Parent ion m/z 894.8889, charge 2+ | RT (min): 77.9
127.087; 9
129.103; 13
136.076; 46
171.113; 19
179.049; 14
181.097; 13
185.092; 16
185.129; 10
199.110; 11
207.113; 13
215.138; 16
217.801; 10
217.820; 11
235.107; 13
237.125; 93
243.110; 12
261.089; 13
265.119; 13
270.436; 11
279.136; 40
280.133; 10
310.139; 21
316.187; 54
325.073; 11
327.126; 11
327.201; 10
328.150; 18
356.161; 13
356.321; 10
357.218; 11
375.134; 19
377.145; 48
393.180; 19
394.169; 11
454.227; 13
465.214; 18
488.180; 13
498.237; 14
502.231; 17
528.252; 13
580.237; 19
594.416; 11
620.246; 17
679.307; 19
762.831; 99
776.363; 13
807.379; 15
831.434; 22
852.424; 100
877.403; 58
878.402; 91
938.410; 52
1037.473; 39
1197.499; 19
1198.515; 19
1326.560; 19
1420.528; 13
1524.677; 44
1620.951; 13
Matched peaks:
- y3 +C[Carbamidomethyl]SK, 394.169
- y4 +A, 465.214
- y5 +D, 580.237
- y6 +V, 679.307
- y7 +Q, 807.379
- y8 +M, 938.410
- y9 +V, 1037.473
- y10 +C[Carbamidomethyl], 1197.499
- y11 +E, 1326.560
- y13 +PT, 1524.677
- y13^2+, 762.831
- b2 +TY, 265.119
- y1-18, 129.103
- y3-17, 377.145
- a2, 237.125
- internal PTE-18, 310.139
- internal PTE, 328.150
- internal PTEC[Carbamidomethyl], 488.180
- Y immonium, 136.076
Rank 1: TYPTEC[Carbamidomethyl]VMQVDAC[Carbamidomethyl]SK, probability 99%
Modifications: carbamidomethylation on C6 and carbamidomethylation on C13
Chemical formula: C73H117N19O27S3
Calculated mass: 1787.7528 Da
Share of listed intensity explained: 43%
Bond coverage: 10 of 14
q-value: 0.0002
Protein match: Kazal-like domain-containing protein (NEMVEDRAFT_v1g9249, A7TB37)
Protein positions: 25-39
Species: Nematostella vectensis
Order taken from the database: T1-Y2, P3-T4, C13-K15

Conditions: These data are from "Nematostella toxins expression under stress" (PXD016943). organism=Nematostella vectensis. Recorded for this sample: material: whole polyps (3 females pooled); strain: North Carolina population; treatment: control (20 °C, normal conditions). Protease for the digest: trypsin. How were the spectra acquired? On Q Exactive, using HCD.